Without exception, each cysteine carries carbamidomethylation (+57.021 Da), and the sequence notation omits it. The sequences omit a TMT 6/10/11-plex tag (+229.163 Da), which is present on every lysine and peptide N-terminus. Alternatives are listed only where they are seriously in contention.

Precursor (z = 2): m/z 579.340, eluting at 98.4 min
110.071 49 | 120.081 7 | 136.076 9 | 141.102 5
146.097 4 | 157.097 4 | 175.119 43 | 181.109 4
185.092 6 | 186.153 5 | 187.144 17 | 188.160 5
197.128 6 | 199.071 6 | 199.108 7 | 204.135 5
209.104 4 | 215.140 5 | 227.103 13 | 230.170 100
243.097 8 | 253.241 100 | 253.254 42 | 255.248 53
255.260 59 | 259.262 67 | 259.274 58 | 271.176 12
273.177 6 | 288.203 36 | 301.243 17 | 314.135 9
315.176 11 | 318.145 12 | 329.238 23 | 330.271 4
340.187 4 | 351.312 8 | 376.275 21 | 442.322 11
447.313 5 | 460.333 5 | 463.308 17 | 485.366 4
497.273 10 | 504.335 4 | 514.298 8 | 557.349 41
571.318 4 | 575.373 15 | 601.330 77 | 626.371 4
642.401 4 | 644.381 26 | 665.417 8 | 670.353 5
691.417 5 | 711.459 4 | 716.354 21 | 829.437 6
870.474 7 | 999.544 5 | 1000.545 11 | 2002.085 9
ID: VLN(deam)SPELR
Estimated probability: 99%
Explained intensity: 39%
Marked peaks: [(230.170, "intact tag"), (601.330, "y5"), (175.119, "y1"), (557.349, "b3"), (288.203, "y2"), (644.381, "b4"), (329.238, "b1"), (716.354, "y6"), (301.243, "a1"), (271.176, "y2-17"), (442.322, "b2"), (497.273, "y4-17"), (314.135, "int SPE"), (514.298, "y4"), (870.474, "b6"), (829.437, "y7"), (626.371, "b4-18"), (340.187, "int PEL")]

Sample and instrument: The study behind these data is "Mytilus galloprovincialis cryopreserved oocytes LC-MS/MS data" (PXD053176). The sample was taken from Mytilus galloprovincialis. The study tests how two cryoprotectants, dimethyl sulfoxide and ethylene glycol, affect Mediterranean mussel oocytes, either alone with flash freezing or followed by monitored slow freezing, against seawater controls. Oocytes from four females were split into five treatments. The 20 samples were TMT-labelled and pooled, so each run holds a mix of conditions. Recorded for this sample: material: oocytes; multiplexed conditions: seawater control, DMSO 1.5 M, ethylene glycol 1.5 M, each cryoprotectant with flash freezing or monitored slow freezing; fraction: 3. The protease here was trypsin. Spectra were acquired on LTQ Orbitrap Elite.